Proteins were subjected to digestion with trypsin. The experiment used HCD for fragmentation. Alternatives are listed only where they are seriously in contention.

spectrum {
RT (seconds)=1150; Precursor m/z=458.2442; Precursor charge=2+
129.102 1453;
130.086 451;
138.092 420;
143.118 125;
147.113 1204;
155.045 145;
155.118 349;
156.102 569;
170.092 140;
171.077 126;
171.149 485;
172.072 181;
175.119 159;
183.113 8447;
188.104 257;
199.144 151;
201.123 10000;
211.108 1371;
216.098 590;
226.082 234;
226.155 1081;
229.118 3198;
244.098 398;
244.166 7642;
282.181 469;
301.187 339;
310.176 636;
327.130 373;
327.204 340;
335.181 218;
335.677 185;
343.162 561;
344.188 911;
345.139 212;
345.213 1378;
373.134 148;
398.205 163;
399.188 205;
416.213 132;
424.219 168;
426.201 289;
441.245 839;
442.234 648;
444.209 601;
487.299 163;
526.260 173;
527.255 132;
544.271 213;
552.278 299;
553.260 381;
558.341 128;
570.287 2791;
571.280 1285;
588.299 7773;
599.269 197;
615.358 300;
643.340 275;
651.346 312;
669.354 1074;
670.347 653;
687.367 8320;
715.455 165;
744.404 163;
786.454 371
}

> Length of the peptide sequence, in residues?
Residue count: 8.

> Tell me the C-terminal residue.
The residue is lysine (K).

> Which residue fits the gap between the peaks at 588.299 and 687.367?
The two peaks differ by 99.068; this matches valine (V), residue mass 99.068.

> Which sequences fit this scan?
{"EVVENTPK": "good"}

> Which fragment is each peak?
129.102,y1-H2O+
130.086,y1-NH3+
147.113,y1+
171.149,internal VV-CO
188.104,internal NT-CO
199.144,internal VV
201.123,a2+
211.108,b2-H2O+
216.098,internal NT
226.155,y2-H2O+
229.118,b2+
244.166,y2+
310.176,b3-H2O+
327.130,internal ENT-H2O
327.204,y3-H2O+
335.181,y6-H2O++
335.677,y6-NH3++
343.162,internal VEN
344.188,y6++
345.139,internal ENT
345.213,y3+
441.245,y4-H2O+
442.234,y4-NH3+
444.209,internal VENT
553.260,b5-H2O+
570.287,y5-H2O+
588.299,y5+
669.354,y6-H2O+
670.347,y6-NH3+
687.367,y6+

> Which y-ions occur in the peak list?
y1, y2, y3, y5 and y6.